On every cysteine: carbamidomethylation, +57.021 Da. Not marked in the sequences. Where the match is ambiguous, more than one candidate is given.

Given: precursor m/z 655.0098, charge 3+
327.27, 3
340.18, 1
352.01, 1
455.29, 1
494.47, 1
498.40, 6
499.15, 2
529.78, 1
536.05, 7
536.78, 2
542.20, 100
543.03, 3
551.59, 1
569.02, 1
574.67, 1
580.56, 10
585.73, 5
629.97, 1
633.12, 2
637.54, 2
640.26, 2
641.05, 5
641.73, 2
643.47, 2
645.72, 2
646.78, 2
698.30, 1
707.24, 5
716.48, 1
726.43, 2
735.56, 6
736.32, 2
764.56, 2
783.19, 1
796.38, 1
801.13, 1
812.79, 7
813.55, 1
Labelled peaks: -
Leading candidate: none found
Precursor neutral mass: 1962.008 Da

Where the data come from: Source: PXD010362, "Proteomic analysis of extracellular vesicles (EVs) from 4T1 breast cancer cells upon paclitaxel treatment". The biological source of the sample is Mus musculus. The sample: strain: 4T1; material: extracellular vesicles; treatment: vehicle (cremophor); time: 72 h; medium: EV-depleted medium with 5% FBS. Tandem mass spectra were obtained on LTQ Orbitrap Elite. Low-resolution MS/MS; allow 0.5 m/z on fragment masses.